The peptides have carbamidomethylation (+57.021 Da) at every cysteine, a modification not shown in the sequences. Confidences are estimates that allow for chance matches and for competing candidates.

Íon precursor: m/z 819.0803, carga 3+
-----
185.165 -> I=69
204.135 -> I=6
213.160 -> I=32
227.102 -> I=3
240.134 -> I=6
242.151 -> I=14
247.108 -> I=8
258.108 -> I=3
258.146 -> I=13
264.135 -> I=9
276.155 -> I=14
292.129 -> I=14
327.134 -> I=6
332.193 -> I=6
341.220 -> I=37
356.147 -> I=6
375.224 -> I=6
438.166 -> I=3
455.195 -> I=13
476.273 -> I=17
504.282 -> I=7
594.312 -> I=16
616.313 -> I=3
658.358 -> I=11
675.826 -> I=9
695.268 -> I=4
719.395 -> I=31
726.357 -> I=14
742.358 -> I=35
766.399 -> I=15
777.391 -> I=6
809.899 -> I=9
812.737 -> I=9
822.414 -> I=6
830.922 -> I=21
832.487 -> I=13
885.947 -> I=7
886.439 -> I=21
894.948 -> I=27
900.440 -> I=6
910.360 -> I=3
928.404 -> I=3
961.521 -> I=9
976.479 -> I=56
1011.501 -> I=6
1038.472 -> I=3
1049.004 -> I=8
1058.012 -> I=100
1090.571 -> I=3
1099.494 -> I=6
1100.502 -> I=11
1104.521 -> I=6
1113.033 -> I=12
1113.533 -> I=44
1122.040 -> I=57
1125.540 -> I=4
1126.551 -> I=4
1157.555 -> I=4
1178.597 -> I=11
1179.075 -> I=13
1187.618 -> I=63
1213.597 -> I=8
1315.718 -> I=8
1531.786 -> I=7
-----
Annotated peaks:
* 1058.012 = y18²⁺
* 185.165 = a2
* 1187.618 = y11
* 1122.040 = y19²⁺
* 976.479 = y17²⁺
* 1113.533 = y19-NH3²⁺
* 341.220 = b3
* 213.160 = b2
* 719.395 = y7
* 894.948 = y16²⁺
* 886.439 = y16-NH3²⁺
* 830.922 = y15²⁺
* 476.273 = y4
* 594.312 = y11²⁺
* 766.399 = y14²⁺
* 292.129 = internal QY
* 242.151 = internal LQ
* 276.155 = y2
* 258.146 = y2-H2O
* 455.195 = internal QYY
* 832.487 = y8
* 1113.033 = y19-H2O²⁺
* 658.358 = y12²⁺
* 264.135 = internal QY-CO
* 961.521 = y9
* 1049.004 = y18-H2O²⁺
* 1315.718 = y12
* 504.282 = b4
* 885.947 = y16-H2O²⁺
* 1531.786 = y14
* 375.224 = y3
* 777.391 = b6-H2O
* 822.414 = y15-NH3²⁺
* 356.147 = internal PEE
* 327.134 = internal YY
* 258.108 = internal QE
* 227.102 = internal PE
* 1090.571 = y10
Possible peptides: {"VLQYYQESEKPEELGSVTVQ(deam)K": "confident, 99%"}
Modifications: deamidation on Q20
Elemental formula: C109H171N25O39
Error: +1.0 ppm
Matched intensity: 80%
Bond coverage: 15 of 20
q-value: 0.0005
Protein: Mitochondrial carrier homolog 2 (Mtch2, Q791V5)
Protein positions: 91-111

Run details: The origin of the sample is Mus musculus. The protein sample was treated with trypsin for digestion. Precursors were fragmented using HCD; instrument: Q Exactive.